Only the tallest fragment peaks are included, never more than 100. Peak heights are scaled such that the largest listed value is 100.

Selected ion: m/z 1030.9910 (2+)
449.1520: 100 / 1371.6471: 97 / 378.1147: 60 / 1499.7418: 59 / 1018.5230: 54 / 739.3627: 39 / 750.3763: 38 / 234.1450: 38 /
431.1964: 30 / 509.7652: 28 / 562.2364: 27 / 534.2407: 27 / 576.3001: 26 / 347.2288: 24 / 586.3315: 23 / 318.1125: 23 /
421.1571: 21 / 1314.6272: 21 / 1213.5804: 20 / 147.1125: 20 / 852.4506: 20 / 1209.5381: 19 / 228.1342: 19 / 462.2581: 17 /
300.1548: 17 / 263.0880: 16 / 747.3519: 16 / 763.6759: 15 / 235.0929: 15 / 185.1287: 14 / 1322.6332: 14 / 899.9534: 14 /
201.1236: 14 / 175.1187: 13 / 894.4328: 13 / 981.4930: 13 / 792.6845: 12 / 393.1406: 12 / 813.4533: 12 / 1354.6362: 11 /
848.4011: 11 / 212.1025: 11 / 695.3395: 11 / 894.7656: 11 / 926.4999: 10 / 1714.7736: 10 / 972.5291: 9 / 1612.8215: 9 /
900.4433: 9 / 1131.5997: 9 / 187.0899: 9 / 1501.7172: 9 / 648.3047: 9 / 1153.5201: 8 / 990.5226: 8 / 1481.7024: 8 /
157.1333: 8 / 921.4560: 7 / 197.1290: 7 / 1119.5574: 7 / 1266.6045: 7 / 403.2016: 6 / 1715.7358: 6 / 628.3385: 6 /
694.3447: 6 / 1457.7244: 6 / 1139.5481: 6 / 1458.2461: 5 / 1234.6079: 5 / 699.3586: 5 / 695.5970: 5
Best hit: MMDAIKGTMTEIYNDLSK (confidence 0.99)
Precursor mass error: +2.2 ppm
Bonds covered: 15 of 17
Species: Mus musculus
Peak assignments: 147.1125 = y1, 157.1333 = internal AI-28, 185.1287 = internal AI, 201.1236 = internal LS, 234.1450 = y2, 235.0929 = a2, 263.0880 = b2, 300.1548 = internal DAI, 318.1125 = internal MDA, 347.2288 = y3, 378.1147 = b3, 393.1406 = internal YND, 421.1571 = a4, 431.1964 = internal MDAI, 449.1520 = b4, 462.2581 = y4, 534.2407 = a5, 562.2364 = b5, 576.3001 = y5, 739.3627 = y6, 747.3519 = b7, 750.3763 = y13^2+, 848.4011 = b8, 852.4506 = y7, 899.9534 = y16^2+, 981.4930 = y8, 1209.5381 = b11, 1213.5804 = y10, 1314.6272 = y11, 1322.6332 = b12, 1354.6362 = y12-17, 1371.6471 = y12, 1499.7418 = y13, 1612.8215 = y14

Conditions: The biological material was derived from Mus musculus. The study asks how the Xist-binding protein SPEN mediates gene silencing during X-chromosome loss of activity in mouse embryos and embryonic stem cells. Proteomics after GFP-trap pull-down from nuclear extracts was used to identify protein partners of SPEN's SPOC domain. Recorded for this sample: material: nuclear extract; extract: GFP-trap immunoprecipitate. For digestion, trypsin was used. Acquisition: HCD on Q Exactive HF-X.